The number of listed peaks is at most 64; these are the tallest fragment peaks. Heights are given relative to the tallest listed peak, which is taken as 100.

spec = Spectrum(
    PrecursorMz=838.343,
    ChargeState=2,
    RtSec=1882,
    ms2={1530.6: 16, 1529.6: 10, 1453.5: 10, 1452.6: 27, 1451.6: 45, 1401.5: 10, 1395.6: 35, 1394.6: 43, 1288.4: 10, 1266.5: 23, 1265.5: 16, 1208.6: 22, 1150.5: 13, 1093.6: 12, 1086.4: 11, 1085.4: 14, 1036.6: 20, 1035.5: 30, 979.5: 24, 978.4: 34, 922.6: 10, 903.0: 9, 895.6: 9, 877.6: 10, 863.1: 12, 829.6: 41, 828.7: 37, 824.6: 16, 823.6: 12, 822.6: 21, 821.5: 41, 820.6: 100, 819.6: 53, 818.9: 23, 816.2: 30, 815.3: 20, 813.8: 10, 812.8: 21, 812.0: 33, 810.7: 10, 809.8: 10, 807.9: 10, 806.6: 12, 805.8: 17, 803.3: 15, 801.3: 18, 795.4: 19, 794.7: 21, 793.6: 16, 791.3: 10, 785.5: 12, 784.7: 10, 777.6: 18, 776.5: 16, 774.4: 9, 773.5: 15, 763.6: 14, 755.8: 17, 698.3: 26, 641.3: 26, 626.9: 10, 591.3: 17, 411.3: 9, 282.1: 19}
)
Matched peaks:
591.3,y5
978.4,y8 +TND[Carbamidomethyl]
1035.5,y9 +G
1150.5,y10 +D
1265.5,y11 +D
1451.6,y12 +W
411.3,b3 +SHW
641.3,b5 +DD
698.3,b6 +G
1085.4,b9 +TND[Carbamidomethyl]
1529.6,b13
829.6,parent-H2O++
979.5,y8 13C
1036.6,y9 13C
1086.4,b9 13C
1452.6,y12 13C
Best hit: SHWDDGTND[Carbamidomethyl]SDLEK (fair, 70%); alternatively other (speculative, 30%)

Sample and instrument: The sample derives from Mus musculus. The sample: run type: fraction series; material: brain; extract: whole proteome, in-gel tryptic digest; fraction: 1. The protease here was trypsin. Mass spectrometer LTQ Orbitrap, fragmentation CID. MS2 resolution: low (0.5 m/z tolerance).